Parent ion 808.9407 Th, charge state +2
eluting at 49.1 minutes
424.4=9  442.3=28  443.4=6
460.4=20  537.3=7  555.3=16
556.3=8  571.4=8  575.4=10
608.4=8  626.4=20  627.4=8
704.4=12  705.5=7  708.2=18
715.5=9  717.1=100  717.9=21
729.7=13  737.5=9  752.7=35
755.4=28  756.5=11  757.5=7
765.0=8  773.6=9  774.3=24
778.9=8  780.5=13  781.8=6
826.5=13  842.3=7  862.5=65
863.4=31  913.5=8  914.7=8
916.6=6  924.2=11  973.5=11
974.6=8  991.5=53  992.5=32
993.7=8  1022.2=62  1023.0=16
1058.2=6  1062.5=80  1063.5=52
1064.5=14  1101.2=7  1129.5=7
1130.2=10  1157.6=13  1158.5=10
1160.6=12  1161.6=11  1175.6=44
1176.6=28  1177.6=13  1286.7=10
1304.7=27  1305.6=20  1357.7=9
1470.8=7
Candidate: IAKELAEASEDSILK
Est. probability: 99%
Elemental formula: C70H121N17O26 | Calculated monoisotopic mass: 1615.8669 Da | Precursor mass error: -0.0 ppm | Cleavages seen: 13 of 14 | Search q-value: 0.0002 | Protein's organism: Gallus gallus | Precursor neutral mass: 1615.867 Da
Assigned peaks: 460.4 is y(4); 575.4 is y(5); 704.4 is y(6); 862.5 is y(8); 991.5 is y(9); 1062.5 is y(10); 1175.6 is y(11); 1304.7 is y(12); 717.1 is y(13)++; 752.7 is y(14)++; 442.3 is b(4); 555.3 is b(5); 626.4 is b(6); 755.4 is b(7); 826.5 is b(8); 913.5 is b(9); 1157.6 is b(11); 1357.7 is b(13); 1470.8 is b(14); 973.5 is y(9)-H2O; 424.4 is b(4)-H2O; 537.3 is b(5)-H2O; 608.4 is b(6)-H2O; 737.5 is b(7)-H2O; 1129.5 is a(11); 627.4 is b(6) iso1; 705.5 is y(6) iso1; 756.5 is b(7) iso1; 863.4 is y(8) iso1; 974.6 is y(9)-H2O iso1; 992.5 is y(9) iso1; 1063.5 is y(10) iso1; 1158.5 is b(11) iso1; 1176.6 is y(11) iso1; 1305.6 is y(12) iso1

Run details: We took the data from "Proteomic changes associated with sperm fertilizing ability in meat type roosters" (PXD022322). The sample originates from Gallus gallus. Sample details: material: spermatozoa. The proteins were cleaved with trypsin. Mass spectrometer used: LTQ Orbitrap Velos. Fragment m/z values are accurate only to about 0.5.